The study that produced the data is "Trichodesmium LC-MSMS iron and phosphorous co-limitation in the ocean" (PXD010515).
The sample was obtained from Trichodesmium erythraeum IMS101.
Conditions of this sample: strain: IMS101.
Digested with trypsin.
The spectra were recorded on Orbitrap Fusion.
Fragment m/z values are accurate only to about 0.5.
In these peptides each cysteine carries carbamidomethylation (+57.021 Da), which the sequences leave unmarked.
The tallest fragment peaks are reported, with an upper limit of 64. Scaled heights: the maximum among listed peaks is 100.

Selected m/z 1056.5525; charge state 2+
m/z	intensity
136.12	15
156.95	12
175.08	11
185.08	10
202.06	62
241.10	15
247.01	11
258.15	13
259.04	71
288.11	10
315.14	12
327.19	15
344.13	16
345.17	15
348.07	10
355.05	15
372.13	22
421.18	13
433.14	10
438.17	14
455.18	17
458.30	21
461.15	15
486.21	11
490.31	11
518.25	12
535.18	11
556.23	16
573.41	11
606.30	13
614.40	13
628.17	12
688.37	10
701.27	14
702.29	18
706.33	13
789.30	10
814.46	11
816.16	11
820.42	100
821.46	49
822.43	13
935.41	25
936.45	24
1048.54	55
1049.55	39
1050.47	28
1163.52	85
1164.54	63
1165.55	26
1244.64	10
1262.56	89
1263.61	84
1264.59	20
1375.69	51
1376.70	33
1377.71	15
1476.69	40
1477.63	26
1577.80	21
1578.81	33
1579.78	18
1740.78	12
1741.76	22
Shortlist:
1. NSGLYTTIVDIDNTFLGIR (prob. 99%)
Mods: none; Error: +0.3 ppm; Matched intensity: 72%; Bonds covered: 16 of 18; From protein: Methyltransferase type 11 (Tery_3236, Q10ZH3); Species: Trichodesmium erythraeum; Observed mass: 2111.090 Da; Residues the ladder does not order: N1-S2, T14-F15
Fragment annotation: 175.08 = y1, 288.11 = y2, 345.17 = y3, 458.30 = y4, 706.33 = y6, 820.42 = y7, 935.41 = y8, 1048.54 = y9, 1163.52 = y10, 1262.56 = y11, 1375.69 = y12, 1476.69 = y13, 1577.80 = y14, 789.30 = y14 2+, 1740.78 = y15, 202.06 = b2, 259.04 = b3, 372.13 = b4, 535.18 = b5, 327.19 = y3-H2O, 573.41 = y10-H2O 2+, 1244.64 = y11-H2O, 185.08 = b2-NH3, 241.10 = b3-H2O, 355.05 = b4-NH3, 518.25 = b5-NH3, 344.13 = a4, 688.37 = y6-H2O or y12 2+, 136.12 = imm Y, 821.46 = y7 isotope, 1049.55 = y9 isotope, 1164.54 = y10 isotope, 1263.61 = y11 isotope, 1376.70 = y12 isotope, 1477.63 = y13 isotope